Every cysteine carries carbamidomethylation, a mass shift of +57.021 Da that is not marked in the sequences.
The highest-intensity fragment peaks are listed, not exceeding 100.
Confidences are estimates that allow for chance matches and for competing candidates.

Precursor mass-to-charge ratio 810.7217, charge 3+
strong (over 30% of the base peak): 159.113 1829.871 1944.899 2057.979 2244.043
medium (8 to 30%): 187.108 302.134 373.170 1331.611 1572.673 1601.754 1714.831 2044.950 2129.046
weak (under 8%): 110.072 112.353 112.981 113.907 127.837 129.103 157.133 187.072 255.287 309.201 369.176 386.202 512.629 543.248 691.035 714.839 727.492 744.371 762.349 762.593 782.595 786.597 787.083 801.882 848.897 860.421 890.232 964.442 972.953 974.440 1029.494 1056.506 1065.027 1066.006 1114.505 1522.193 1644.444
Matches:
* SVDALDDINRPGSTESGRSSPPSS-[-0.9840] - fairly confident
Modified residues: amidation on the C-terminus | Formula: C97H160N32O41 | Calculated mass: 2429.1419 Da | Measured neutral mass: 2429.143 Da
Fragment matches:
159.113	a2
187.072	int(DA)
187.108	b2
302.134	b3
369.176	int(SSPP)
373.170	b4
386.202	y4
848.897	b17-H2O++
860.421	y9
964.442	y19-NH3++
972.953	y19++
1029.494	y20++
1056.506	y21-NH3++
1331.611	y14
1601.754	y16
1714.831	y17
1829.871	y18
1944.899	y19
2044.950	b20
2057.979	y20
2244.043	y22

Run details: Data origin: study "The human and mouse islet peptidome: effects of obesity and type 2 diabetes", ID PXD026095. The study's record names Homo sapiens and Mus musculus. Take into account that no protease digestion was applied to these peptides. The instrument in this experiment was Q Exactive.